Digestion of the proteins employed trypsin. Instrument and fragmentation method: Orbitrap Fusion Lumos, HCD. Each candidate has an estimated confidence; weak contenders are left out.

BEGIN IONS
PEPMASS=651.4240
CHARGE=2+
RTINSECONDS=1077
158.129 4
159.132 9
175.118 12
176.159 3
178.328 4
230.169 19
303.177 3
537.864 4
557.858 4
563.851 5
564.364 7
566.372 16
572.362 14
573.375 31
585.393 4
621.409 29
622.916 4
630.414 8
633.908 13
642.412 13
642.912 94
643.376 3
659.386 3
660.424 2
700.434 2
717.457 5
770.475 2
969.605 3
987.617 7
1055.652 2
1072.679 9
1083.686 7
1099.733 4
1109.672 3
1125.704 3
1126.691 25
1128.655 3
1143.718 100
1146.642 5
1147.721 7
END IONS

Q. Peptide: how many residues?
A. The peptide is 9 residues long.

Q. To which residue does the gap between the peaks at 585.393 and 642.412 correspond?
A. Difference 57.019, in line with glycine (G) (residue mass 57.021).

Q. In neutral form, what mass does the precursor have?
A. 1300.833 Da [(m/z − 1.00728) × 2].

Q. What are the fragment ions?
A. {"y_1": 175.118, "y_4": 660.424, "y_5": 717.457, "y_6++": 537.864, "y_7++": 566.372, "y_8++": 622.916, "b_4": 585.393, "b_5": 642.412, "b_7": 770.475, "b_8++": 564.364, "y_5-NH3": 700.434, "y_7-NH3++": 557.858, "precursor-NH3++": 642.912, "tag ion": 230.169}

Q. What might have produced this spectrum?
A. GLGK[+229.1629]GGAK[+229.1629]R
Conf.: secure, 99%

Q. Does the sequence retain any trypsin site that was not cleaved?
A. It contains 2, located after K4 and K8.

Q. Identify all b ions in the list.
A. b4, b5, b7 and b8.